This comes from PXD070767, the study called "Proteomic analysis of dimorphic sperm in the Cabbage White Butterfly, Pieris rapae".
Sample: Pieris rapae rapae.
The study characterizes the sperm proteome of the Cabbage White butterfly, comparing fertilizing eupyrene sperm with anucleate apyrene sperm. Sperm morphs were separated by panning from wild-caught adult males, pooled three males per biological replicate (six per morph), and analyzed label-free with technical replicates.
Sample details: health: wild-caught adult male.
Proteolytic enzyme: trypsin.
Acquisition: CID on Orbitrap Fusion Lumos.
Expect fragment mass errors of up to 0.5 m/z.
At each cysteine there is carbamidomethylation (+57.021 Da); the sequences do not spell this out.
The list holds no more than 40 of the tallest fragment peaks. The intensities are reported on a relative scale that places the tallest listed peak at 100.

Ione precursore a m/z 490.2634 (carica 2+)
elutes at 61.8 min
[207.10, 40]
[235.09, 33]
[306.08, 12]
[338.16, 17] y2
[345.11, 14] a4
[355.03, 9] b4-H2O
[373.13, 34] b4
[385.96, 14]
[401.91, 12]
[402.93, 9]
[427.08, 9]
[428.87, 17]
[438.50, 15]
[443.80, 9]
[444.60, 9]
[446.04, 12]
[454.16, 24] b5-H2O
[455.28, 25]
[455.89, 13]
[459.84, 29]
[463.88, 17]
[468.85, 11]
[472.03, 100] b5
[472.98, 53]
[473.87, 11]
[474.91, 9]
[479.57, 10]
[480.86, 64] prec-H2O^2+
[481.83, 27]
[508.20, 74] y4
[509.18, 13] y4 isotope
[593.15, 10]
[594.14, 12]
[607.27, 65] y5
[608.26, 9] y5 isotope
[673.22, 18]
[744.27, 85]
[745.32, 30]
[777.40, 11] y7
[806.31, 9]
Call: SDGLVGLYR
Estimated probability: 99%
Precursor mass error: -1.2 ppm
Intensity explained: 44%
Bonds covered: 4 of 8
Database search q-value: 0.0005
Precursor neutral mass: 978.512 Da